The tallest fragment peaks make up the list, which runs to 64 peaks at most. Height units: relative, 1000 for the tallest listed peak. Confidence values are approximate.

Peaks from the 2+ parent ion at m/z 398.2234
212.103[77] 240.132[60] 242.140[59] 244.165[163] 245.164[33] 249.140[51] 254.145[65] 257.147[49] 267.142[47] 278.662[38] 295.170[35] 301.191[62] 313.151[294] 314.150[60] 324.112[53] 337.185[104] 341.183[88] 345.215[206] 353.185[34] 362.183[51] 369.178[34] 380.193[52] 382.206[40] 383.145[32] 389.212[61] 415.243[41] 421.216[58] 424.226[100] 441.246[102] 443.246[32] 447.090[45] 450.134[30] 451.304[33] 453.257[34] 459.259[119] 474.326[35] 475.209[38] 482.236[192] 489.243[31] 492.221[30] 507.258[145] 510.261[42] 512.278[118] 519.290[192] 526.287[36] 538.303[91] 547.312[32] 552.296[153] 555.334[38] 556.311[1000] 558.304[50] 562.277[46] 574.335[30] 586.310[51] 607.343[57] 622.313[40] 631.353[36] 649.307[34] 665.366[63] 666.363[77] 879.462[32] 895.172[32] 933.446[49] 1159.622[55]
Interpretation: [Gln->pyro-Glu]-QKPNTPK (probable, 95%)
Elemental formula: C35H58N10O11; Monoisotopic mass: 794.4287 Da; Bonds covered: 4 of 6; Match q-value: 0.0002; Precursor neutral mass: 794.432 Da
Assigned peaks:
240.132 → b2
244.165 → y2
278.662 → y5^2
313.151 → int. PNT
337.185 → b3
345.215 → y3
389.212 → parent-18^2
441.246 → y4-18
459.259 → y4
538.303 → y5-18
556.311 → y5

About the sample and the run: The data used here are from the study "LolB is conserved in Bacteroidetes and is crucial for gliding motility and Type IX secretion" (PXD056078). The specimen is from Flavobacterium johnsoniae. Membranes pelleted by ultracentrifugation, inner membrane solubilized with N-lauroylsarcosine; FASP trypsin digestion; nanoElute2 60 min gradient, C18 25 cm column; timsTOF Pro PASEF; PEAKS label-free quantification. The protease here was trypsin. Spectra were acquired on timsTOF Pro.